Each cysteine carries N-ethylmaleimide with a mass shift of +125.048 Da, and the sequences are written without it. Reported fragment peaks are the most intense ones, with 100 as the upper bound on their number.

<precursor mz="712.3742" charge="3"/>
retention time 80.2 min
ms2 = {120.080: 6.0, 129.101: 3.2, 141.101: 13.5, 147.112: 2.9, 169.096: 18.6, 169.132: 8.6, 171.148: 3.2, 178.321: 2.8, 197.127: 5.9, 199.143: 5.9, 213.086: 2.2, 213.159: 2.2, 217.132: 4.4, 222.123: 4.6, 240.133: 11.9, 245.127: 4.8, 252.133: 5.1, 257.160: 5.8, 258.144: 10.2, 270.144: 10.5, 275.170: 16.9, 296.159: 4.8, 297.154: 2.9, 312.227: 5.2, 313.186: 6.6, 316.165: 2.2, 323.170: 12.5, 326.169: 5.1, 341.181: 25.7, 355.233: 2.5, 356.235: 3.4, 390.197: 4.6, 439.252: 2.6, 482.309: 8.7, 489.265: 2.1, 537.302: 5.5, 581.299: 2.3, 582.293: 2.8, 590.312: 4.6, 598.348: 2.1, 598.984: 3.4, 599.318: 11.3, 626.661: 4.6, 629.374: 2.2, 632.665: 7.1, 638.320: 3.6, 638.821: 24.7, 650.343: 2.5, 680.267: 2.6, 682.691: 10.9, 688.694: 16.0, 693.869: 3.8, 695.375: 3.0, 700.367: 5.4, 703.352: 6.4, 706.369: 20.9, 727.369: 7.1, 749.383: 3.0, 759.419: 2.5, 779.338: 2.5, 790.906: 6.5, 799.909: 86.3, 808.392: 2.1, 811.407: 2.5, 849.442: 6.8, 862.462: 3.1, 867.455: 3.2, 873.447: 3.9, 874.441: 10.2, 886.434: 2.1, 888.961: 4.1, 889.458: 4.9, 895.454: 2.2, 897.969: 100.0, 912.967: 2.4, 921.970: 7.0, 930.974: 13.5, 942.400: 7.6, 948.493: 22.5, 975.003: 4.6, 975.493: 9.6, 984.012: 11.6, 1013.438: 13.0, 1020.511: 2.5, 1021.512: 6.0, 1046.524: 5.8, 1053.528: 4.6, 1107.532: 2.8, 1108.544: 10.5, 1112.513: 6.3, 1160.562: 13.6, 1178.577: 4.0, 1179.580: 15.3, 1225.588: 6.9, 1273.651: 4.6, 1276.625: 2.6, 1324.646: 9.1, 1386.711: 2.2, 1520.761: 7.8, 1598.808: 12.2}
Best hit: APATPVPDLLNATFHTVDQK (confidence 0.99)
PTMs: none
Elemental formula: C96H151N25O30
Monoisotopic mass: 2134.1059 Da
Precursor error: -2.4 ppm
Intensity explained: 69%
Bond coverage: 18 of 19
Precursor neutral mass: 2134.101 Da
Order not shown by the fragments: P7-D8
What each peak is:
| m/z | ion |
|---|---|
| 120.080 | imm. F |
| 129.101 | y1-H2O |
| 141.101 | a2 |
| 147.112 | y1 |
| 169.096 | b2 |
| 169.132 | PV-CO internal |
| 197.127 | PV internal |
| 213.086 | PD internal |
| 222.123 | b3-H2O |
| 240.133 | b3 |
| 252.133 | PAT-H2O internal |
| 257.160 | y2-H2O |
| 258.144 | y2-NH3 |
| 270.144 | PAT internal |
| 275.170 | y2 |
| 313.186 | a4 |
| 323.170 | b4-H2O |
| 326.169 | PDL internal |
| 341.181 | b4 |
| 390.197 | y3 |
| 439.252 | PDLL internal |
| 489.265 | y4 |
| 537.302 | b6 |
| 590.312 | y5 |
| 632.665 | y17(3+) |
| 688.694 | y19(3+) |
| 693.869 | y12(2+) |
| 706.369 | precursor-H2O(3+) |
| 727.369 | y6 |
| 749.383 | b8 |
| 790.906 | y14-H2O(2+) |
| 799.909 | y14(2+) |
| 849.442 | y15(2+) |
| 862.462 | b9 |
| 874.441 | y7 |
| 888.961 | y16-H2O(2+) |
| 889.458 | y16-NH3(2+) |
| 897.969 | y16(2+) |
| 921.970 | b18-H2O(2+) |
| 930.974 | b18(2+) |
| 948.493 | y17(2+) |
| 975.003 | y18-H2O(2+) |
| 975.493 | y8 |
| 984.012 | y18(2+) |
| 1046.524 | y9 |
| 1160.562 | y10 |
| 1273.651 | y11 |
| 1598.808 | y14 |
Apparently also in the isolation window: FPASFDEFPPLR [z=2] - b2 245.127, b3 316.165, y4 482.309, y5 629.374, y7 873.447, y8 1020.511, y10 1178.577

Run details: Species listed for the study: Yarrowia lipolytica and Rhodotorula toruloides. Digestion of the proteins employed trypsin. Precursors were fragmented using HCD.